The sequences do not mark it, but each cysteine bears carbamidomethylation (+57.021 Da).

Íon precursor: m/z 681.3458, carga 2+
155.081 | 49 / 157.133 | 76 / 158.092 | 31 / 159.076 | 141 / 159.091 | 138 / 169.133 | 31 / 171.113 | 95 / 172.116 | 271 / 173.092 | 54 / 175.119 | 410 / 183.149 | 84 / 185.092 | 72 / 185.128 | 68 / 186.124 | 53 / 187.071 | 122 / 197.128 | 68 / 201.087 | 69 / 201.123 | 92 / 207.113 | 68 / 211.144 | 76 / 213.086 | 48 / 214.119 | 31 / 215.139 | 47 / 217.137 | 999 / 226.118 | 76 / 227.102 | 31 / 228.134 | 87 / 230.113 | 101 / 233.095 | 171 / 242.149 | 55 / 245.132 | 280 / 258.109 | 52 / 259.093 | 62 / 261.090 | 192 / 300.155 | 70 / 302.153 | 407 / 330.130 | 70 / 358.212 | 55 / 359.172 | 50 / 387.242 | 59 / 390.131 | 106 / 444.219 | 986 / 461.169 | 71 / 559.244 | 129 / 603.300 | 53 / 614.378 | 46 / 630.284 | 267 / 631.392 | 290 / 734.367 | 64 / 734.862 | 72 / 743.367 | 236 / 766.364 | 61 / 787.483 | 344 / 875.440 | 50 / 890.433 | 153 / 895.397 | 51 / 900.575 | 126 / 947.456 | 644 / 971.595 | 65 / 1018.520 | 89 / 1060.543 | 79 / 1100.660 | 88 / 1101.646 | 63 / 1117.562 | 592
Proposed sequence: MIGLGFLADGPDR (0.99)
Cleavages seen: 9 of 12
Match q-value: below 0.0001
Precursor neutral mass: 1360.677 Da
Order taken from the database: M1-I2, G10-D12
Assigned peaks: a2 at 217.137, y4 at 444.219, y9 at 947.456, y11 at 1117.562, y1 at 175.119, b3 at 302.153, b2 at 245.132, y6 at 630.284, y7 at 743.367, y8 at 890.433, int. AD-CO at 159.076, y5 at 559.244, int. AD at 187.071, int. IG at 171.113, int. GLG at 228.134, y10 at 1060.543, int. LA-CO at 157.133, int. PD-CO at 185.092, int. LAD at 300.155, int. LA at 185.128, int. GP at 155.081, int. PD at 213.086, y1-NH3 at 158.092

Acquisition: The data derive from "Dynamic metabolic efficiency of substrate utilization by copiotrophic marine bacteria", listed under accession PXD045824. The study's record names Alteromonas macleodii and Ruegeria pomeroyi DSS-3. Sample details: strain: DSS-3; material: cells; medium: acetate. Cleavage enzyme: trypsin. The peptides were measured on Orbitrap Fusion.